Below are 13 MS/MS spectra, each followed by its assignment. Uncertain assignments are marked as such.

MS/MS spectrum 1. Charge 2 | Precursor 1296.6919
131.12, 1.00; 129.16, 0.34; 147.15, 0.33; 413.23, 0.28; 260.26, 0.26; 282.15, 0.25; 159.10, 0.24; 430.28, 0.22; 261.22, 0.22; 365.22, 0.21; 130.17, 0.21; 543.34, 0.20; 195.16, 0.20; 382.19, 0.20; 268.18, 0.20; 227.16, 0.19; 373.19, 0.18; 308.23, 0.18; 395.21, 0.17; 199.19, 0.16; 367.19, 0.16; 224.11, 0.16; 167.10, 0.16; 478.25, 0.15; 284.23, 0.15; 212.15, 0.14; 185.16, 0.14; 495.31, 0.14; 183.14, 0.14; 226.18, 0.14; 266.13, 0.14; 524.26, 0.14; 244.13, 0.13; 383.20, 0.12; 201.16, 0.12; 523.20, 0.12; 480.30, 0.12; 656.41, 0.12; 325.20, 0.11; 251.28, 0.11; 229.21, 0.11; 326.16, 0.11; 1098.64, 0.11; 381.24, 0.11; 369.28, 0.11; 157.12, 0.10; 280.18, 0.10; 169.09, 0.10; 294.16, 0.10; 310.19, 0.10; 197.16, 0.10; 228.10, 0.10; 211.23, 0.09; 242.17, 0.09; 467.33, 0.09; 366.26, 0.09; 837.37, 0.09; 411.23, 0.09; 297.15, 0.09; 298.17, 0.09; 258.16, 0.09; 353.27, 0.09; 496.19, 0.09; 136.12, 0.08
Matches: no reliable match

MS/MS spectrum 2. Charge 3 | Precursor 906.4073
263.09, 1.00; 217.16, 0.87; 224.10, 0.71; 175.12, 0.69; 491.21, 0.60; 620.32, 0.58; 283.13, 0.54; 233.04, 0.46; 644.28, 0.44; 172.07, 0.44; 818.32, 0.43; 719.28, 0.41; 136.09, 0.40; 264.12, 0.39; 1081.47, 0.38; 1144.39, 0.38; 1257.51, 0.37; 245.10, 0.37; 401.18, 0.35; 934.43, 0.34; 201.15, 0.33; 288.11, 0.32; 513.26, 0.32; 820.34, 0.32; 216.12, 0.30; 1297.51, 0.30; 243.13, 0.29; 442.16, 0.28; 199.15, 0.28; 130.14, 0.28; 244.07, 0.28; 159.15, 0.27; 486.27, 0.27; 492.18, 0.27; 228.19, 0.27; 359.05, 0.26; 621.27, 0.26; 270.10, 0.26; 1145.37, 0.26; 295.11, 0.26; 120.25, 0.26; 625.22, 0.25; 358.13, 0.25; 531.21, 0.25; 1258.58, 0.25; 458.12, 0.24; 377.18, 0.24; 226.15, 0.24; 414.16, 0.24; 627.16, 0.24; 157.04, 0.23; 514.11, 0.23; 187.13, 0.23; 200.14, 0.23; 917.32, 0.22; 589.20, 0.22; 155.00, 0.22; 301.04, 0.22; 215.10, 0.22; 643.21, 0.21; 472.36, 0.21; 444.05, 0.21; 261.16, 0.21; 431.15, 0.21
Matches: no reliable match

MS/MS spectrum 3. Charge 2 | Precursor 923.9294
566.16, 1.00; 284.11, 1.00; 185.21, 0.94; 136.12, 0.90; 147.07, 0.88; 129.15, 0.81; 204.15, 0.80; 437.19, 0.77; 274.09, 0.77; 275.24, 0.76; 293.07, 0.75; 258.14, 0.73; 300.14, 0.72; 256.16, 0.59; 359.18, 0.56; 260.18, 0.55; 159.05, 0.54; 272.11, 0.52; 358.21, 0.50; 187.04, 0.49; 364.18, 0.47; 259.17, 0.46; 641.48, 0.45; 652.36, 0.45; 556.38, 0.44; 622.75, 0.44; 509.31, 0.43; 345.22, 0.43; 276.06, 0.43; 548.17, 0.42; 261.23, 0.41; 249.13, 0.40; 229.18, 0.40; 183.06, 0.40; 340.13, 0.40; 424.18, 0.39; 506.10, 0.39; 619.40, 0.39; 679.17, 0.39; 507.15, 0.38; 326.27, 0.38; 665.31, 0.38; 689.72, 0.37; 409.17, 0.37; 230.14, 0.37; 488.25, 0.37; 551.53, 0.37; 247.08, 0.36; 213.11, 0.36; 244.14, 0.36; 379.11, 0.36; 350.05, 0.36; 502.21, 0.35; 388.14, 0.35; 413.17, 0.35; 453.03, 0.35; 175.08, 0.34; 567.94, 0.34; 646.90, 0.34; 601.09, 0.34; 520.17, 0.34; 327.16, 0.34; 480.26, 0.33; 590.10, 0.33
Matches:
- Y[Phospho]DEIVKEVS[Phospho]AYIKK at M+2 (confidence 80%)
- something unlisted (confidence 20%)
Fragment ions: imm. Y = 136.12, y1 = 147.07, b2 = 359.18, y3 = 388.14, b3 = 488.25, y4 = 551.53, b4 = 601.09

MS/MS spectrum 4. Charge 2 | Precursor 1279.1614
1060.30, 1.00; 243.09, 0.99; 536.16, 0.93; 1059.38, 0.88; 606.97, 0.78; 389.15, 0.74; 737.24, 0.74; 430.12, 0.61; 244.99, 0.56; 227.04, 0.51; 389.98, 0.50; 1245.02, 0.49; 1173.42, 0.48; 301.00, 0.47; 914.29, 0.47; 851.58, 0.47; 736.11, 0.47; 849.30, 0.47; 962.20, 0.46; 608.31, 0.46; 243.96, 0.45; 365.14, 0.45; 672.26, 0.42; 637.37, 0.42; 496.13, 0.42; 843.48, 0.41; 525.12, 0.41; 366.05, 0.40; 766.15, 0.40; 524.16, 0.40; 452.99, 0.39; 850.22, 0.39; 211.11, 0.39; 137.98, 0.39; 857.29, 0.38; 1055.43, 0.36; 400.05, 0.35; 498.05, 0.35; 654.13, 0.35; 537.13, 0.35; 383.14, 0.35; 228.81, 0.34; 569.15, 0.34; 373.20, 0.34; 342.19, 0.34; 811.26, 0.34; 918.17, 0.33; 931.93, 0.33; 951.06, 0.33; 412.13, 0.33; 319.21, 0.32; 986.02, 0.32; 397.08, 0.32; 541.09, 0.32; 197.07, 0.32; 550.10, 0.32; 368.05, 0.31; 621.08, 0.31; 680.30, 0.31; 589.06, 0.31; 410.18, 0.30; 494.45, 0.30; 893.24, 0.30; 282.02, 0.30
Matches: no confident match

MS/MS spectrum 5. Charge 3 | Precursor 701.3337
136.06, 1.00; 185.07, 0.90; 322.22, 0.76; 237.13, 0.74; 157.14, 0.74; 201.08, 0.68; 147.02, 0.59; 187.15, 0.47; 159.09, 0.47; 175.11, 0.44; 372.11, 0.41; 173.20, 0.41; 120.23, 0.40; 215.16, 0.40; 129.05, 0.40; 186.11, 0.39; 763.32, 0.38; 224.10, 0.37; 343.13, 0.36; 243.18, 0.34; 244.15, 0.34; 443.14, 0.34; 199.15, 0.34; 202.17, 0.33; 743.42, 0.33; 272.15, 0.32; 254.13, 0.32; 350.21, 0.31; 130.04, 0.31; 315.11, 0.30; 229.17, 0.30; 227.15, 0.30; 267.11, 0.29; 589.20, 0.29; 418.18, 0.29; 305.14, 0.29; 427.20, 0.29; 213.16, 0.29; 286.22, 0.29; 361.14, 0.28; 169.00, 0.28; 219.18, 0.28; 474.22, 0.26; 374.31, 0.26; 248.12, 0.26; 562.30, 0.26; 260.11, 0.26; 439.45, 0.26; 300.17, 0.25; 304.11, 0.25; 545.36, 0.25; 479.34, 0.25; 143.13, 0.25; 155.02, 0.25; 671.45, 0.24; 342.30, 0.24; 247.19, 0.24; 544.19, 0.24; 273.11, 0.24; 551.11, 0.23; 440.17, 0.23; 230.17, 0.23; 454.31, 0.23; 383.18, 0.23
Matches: none found

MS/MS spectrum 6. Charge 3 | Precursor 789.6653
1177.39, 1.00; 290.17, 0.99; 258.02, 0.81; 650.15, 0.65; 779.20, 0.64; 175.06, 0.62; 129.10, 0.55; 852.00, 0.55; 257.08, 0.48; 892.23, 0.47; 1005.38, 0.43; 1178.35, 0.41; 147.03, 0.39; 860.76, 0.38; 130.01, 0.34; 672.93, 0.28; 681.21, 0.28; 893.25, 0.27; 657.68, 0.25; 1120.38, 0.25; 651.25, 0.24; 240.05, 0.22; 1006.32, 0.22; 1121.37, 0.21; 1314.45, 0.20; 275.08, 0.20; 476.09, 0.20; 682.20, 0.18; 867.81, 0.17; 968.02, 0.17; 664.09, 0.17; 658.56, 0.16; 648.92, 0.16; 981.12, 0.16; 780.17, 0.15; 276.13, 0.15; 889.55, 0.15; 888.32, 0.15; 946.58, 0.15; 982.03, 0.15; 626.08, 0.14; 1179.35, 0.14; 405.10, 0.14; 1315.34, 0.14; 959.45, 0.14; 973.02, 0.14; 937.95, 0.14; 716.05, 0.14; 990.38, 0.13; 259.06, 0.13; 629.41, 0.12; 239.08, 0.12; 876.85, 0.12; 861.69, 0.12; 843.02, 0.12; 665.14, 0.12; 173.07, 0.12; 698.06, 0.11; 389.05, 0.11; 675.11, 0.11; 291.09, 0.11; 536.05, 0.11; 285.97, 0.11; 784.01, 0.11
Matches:
- QEM[Oxidation]ASASSSQRGRSGS[Phospho]GNFGGGR (confidence 50%)
- QEM[Oxidation]AS[Phospho]ASSSQRGRSGSGNFGGGR (confidence 15%)
- QEM[Oxidation]ASASSSQRGRS[Phospho]GSGNFGGGR (confidence 15%)
- QEM[Oxidation]ASAS[Phospho]SSQRGRSGSGNFGGGR (confidence 10%)
The peaks do not settle the modification site.
Fragment ions, taking the likeliest candidate: y1 = 175.06, b2-H2O = 240.05, b2 = 258.02, b3 = 405.10, b4 = 476.09, y13++ = 672.93, precursor-H2O+++ = 784.01, y17++ = 867.81, y9 = 888.32, y19++ = 946.58, b10-H2O = 1005.38, b10-H2O isotope = 1006.32, y22++ = 1120.38

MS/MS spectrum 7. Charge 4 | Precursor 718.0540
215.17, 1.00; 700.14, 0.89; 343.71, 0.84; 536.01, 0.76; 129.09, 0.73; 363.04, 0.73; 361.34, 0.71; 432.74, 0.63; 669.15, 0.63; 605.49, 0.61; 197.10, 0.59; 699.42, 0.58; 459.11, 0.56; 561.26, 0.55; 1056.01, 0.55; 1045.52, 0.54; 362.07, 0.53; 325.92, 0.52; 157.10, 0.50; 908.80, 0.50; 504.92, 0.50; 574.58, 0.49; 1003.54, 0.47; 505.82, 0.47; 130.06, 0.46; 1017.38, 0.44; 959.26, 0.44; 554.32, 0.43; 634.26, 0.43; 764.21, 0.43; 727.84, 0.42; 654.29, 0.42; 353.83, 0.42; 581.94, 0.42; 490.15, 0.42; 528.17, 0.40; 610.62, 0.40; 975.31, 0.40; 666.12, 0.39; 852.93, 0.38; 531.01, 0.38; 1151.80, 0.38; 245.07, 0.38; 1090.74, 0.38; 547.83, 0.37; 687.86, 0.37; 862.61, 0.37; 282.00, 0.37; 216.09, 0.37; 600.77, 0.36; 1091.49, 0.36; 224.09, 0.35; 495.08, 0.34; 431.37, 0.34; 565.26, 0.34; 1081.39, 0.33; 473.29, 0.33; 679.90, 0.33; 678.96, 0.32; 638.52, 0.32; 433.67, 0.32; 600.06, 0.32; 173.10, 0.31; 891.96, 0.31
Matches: no confident match

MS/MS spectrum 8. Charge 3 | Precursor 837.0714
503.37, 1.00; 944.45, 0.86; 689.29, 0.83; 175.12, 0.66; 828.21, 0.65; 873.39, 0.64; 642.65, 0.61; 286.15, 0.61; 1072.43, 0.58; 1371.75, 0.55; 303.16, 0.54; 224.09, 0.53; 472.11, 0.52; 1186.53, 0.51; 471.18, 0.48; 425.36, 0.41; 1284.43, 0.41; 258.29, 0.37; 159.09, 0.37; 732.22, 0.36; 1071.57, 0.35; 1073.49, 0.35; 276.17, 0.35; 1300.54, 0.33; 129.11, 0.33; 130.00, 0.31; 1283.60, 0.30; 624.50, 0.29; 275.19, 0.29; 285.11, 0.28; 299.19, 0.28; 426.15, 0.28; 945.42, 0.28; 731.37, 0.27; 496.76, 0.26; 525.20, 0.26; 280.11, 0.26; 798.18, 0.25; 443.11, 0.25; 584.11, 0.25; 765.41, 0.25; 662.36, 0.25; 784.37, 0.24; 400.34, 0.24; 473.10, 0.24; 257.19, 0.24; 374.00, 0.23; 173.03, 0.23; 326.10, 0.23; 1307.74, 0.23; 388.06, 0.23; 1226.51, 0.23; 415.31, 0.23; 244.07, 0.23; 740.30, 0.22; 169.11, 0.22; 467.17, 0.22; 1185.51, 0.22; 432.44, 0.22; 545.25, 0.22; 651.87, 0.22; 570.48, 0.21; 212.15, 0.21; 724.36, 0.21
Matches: unidentified

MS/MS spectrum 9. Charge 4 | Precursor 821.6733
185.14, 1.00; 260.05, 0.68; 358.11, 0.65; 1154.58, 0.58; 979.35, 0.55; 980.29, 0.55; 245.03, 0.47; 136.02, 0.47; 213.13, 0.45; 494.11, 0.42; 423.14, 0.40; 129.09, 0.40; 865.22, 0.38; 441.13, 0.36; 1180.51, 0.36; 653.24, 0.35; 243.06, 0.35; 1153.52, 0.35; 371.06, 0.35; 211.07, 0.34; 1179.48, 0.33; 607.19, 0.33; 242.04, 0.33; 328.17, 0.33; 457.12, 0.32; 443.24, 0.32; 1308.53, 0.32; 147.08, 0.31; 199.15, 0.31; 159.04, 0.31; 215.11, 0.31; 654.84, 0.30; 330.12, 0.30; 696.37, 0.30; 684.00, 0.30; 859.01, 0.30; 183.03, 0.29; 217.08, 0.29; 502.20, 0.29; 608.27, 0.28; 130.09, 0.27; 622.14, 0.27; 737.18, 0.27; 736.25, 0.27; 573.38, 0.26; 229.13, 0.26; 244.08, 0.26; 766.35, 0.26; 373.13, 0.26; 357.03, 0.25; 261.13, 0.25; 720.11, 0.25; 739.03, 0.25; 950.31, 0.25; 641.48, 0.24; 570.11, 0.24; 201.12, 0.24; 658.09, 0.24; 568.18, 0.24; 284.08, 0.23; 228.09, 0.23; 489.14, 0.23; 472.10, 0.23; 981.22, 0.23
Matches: not identified

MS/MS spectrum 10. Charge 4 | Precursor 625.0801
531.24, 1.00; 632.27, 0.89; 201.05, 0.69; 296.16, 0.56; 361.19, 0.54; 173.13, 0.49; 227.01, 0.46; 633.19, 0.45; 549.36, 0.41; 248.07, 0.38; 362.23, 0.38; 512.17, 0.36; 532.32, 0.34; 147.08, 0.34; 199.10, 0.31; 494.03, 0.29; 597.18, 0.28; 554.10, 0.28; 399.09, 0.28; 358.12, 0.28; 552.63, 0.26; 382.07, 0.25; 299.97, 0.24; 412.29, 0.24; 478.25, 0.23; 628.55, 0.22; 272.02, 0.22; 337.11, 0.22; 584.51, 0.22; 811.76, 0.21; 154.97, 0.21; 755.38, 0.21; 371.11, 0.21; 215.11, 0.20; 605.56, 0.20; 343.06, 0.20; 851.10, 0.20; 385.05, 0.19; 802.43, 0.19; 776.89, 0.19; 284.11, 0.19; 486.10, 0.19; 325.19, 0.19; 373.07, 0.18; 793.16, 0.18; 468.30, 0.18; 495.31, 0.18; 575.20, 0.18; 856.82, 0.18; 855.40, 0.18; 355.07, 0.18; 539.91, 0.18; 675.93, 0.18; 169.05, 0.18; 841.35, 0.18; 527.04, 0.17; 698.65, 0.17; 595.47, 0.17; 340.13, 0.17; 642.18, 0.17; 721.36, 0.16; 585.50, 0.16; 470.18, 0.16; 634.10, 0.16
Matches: no reliable match

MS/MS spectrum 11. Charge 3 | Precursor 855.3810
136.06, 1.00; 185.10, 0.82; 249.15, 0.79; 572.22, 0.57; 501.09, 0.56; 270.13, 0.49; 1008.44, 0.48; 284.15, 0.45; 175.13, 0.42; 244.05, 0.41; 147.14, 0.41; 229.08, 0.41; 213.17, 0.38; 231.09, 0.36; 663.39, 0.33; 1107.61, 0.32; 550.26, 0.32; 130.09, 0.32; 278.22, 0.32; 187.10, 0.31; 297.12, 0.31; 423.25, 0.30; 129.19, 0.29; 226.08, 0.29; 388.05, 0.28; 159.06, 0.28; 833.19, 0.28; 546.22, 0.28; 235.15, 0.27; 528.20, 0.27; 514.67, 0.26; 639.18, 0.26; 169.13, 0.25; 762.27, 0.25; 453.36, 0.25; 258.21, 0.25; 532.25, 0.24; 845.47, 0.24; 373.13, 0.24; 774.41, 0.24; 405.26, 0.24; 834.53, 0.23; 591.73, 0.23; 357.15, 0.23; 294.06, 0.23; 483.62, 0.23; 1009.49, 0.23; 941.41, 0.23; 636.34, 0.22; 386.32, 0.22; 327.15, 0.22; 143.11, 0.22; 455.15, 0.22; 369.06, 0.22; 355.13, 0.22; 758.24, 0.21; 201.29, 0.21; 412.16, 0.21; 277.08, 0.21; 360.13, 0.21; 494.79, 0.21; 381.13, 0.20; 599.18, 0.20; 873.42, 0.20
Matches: no reliable match

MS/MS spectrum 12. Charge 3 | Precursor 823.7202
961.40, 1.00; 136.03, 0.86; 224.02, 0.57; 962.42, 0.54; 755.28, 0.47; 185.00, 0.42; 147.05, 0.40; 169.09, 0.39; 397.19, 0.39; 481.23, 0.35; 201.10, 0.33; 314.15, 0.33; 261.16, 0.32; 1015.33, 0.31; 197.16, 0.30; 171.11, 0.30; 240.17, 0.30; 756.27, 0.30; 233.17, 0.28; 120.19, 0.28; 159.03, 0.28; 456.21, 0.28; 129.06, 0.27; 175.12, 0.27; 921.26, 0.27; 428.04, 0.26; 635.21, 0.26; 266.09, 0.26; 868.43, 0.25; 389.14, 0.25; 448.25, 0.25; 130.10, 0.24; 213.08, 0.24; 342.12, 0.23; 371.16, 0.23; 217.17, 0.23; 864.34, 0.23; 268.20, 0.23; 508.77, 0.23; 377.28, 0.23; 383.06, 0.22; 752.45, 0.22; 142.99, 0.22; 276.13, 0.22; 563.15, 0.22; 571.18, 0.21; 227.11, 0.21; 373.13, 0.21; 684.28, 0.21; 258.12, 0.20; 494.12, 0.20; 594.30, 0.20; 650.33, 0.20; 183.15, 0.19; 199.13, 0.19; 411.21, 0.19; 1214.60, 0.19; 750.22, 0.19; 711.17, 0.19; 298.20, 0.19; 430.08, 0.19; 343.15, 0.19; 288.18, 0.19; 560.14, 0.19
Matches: unknown

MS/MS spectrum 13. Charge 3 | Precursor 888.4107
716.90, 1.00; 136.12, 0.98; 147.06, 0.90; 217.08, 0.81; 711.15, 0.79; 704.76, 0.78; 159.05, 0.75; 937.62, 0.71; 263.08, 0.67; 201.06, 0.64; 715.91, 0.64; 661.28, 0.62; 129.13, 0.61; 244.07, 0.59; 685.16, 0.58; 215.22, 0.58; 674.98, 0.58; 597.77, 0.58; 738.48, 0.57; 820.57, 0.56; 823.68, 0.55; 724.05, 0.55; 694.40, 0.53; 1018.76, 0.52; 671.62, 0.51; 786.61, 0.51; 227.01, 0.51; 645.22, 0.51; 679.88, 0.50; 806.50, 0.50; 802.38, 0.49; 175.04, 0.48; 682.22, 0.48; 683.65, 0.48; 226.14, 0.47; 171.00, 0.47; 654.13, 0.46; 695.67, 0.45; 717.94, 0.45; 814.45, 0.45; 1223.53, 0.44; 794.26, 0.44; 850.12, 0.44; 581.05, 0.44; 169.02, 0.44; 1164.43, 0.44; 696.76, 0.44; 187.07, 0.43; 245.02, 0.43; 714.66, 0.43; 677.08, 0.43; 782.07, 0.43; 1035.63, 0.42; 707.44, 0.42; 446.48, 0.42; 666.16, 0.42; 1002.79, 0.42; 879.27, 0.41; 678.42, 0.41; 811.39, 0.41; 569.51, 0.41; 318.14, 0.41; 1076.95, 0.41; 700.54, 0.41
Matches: no peptide assigned

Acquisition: Taxon: Mus musculus. Mass spectrometer used: Orbitrap Fusion Lumos. Low-resolution MS/MS; allow 0.5 m/z on fragment masses.